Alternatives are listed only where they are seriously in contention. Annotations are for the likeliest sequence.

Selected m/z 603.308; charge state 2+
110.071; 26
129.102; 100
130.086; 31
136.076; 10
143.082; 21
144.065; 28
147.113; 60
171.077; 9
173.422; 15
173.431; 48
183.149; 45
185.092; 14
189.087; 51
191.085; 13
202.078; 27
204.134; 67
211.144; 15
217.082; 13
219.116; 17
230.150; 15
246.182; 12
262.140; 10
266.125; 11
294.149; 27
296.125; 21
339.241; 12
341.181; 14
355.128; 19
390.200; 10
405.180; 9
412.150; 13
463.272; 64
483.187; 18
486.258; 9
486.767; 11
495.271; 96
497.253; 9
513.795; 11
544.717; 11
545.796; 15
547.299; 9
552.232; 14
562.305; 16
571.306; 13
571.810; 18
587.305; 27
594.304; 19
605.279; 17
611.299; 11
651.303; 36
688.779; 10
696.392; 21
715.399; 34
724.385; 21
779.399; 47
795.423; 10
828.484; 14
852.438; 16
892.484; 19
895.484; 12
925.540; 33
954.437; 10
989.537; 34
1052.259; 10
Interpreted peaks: 147.113: y1, 294.149: y2, 552.232: y4, 651.303: y5, 779.399: y6, 390.200: y6++, 892.484: y7, 989.537: y8, 495.271: y8++, 545.796: y9++, 217.082: b2, 129.102: y1-H2O, 130.086: y1-NH3, 230.150: y2-CH4SO, 405.180: y3-H2O, 587.305: y5-CH4SO, 715.399: y6-CH4SO, 828.484: y7-CH4SO, 925.540: y8-CH4SO, 463.272: y8-CH4SO++, 513.795: y9-CH4SO++, 296.125: b3-H2O, 189.087: a2, 571.306: parent-CH4SO++, 594.304: parent-H2O++, 339.241: internal PLK, 486.258: internal KVEE, 696.392: internal PLKVEE, 571.810: parent-CH4SO++ isotope
Sequence: DTPLKVEEM[+15.9949]K 99%
Modified residues: oxidation on M9 | Monoisotopic mass: 1204.6009 Da | Explained intensity: 58% | Bonds covered: 8 of 9 | Protein match: Calcium-transporting ATPase (atp2a1l, A0A1S3NFL1) | Taxon: Salmo salar | Measured neutral mass: 1204.601 Da | Residues whose order the peaks leave open: none

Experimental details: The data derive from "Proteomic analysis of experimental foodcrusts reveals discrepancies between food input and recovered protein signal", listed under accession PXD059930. Peptides were generated by digestion with trypsin. The instrument was Orbitrap Fusion, and the fragmentation method was HCD.